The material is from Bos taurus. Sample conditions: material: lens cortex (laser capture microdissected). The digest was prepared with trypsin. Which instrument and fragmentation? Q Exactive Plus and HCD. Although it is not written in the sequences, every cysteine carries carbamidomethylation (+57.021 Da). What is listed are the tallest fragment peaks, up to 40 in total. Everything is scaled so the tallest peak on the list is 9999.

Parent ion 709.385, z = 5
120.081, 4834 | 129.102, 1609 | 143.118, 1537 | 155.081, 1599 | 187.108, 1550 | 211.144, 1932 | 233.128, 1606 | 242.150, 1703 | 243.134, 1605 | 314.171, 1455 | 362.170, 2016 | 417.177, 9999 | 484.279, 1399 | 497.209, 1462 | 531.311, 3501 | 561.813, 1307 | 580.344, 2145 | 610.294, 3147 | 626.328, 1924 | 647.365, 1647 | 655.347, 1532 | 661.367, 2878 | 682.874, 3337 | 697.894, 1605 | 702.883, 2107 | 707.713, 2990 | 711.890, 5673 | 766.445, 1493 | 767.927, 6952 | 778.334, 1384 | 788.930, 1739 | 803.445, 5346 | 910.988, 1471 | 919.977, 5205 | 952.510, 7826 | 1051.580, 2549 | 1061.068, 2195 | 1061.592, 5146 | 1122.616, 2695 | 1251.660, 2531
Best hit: SGTHNIKPLLPYTPGFDVAGIIEAVGESVSAFKK, 90%
PTMs: none | Chemical formula: C163H256N40O48 | Calculated mass: 3541.8821 Da | Bonds covered: 16 of 33 | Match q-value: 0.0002 | Source protein: Zeta-crystallin (CRYZ, O97764) | Location: 56-89 | Taxon: Bos taurus
Identified fragments: 120.081 immonium F | 129.102 y1-H2O | 155.081 int PG | 187.108 int SV | 211.144 int PL | 242.150 int AGI | 243.134 int IE | 314.171 int IEA | 362.170 int PYT | 417.177 int PGFD | 497.209 b5 | 531.311 b10++ | 561.813 y11++ | 580.344 y5 | 610.294 b6 | 626.328 y12++ | 661.367 b12++ | 682.874 y13++ | 702.883 b13-H2O++ | 707.713 y21+++ | 711.890 b13++ | 766.445 y7 | 767.927 y15++ | 788.930 b15++ | 803.445 y16++ | 919.977 b17++ | 952.510 y9 | 1051.580 y10 | 1061.068 y21++ | 1122.616 y11 | 1251.660 y12